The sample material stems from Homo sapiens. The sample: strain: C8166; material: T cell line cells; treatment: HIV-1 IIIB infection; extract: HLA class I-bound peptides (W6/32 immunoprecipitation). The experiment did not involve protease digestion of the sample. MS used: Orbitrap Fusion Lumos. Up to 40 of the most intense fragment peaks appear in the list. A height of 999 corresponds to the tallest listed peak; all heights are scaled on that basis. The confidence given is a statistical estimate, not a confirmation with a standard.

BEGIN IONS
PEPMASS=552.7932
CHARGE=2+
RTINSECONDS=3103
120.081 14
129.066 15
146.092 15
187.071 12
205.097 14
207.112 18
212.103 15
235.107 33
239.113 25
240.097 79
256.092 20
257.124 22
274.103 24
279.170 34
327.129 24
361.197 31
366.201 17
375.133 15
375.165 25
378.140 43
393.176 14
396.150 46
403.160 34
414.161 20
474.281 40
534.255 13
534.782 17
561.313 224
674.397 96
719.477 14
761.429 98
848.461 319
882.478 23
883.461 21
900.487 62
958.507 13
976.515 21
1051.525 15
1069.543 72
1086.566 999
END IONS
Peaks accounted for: 205.10 [y1] | 361.20 [y2] | 474.28 [y3] | 561.31 [y4] | 674.40 [y5] | 761.43 [y6] | 848.46 [y7] | 976.52 [y8] | 257.12 [b2] | 900.49 [b8] | 958.51 [y8-H2O] | 239.11 [b2-H2O] | 240.10 [b2-NH3] | 327.13 [b3-NH3] | 414.16 [b4-NH3] | 882.48 [b8-H2O] | 883.46 [b8-NH3]
Sequence: QQSSLSLRW
Confidence in the match: very high, 99%
Modifications: none; Molecular formula: C48H77N15O15; Theoretical neutral mass: 1103.5724 Da; Error: -0.5 ppm; Bond coverage: 8 of 8; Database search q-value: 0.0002; Species: Homo sapiens; Precursor neutral mass: 1103.572 Da; Residues the ladder does not order: none